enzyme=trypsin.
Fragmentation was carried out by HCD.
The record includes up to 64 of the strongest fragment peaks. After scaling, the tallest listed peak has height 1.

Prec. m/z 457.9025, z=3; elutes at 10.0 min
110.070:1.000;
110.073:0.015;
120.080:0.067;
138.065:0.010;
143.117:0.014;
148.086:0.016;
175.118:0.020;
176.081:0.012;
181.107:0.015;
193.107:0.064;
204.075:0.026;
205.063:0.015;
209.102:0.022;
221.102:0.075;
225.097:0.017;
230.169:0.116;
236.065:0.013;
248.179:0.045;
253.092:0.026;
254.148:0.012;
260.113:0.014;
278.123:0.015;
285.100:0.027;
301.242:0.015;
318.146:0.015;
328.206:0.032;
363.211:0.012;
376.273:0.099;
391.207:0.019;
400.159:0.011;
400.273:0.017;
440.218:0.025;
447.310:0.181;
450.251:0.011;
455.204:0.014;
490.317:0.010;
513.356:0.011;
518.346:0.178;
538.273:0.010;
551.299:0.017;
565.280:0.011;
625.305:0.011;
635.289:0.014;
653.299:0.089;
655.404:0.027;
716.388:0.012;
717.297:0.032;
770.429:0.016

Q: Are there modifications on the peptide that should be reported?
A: Yes, the following: oxidation on M2 and a TMT 6/10/11-plex tag on K10.

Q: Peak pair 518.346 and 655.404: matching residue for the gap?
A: That is a gap of 137.058, so it matches histidine (H) (residue mass 137.059).

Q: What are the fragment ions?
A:
- 376.273: y1 +K(tmt)
- 447.310: y2 +A
- 518.346: y3 +A
- 655.404: y4 +H
- 328.206: y4 2+
- 770.429: y5 +D
- 285.100: b2 +HM(ox)
- 455.204: b4 +GL
- 717.297: b6 +FD
- 450.251: y6-H2O 2+
- 221.102: b2-CH4SO
- 278.123: b3-CH4SO
- 391.207: b4-CH4SO
- 538.273: b5-CH4SO
- 653.299: b6-CH4SO
- 181.107: int. HA-CO
- 205.063: int. M(ox)G
- 209.102: int. HA
- 225.097: int. DH-CO
- 253.092: int. DH
- 318.146: int. M(ox)GL
- 400.159: int. FDH
- 110.070: H immonium
- 120.080: F immonium
- 230.169: cleaved tag

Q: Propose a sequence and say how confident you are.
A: HM(ox)GLFDHAAK(tmt)
Certainty: 0.95

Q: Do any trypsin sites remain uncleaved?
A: No missed sites.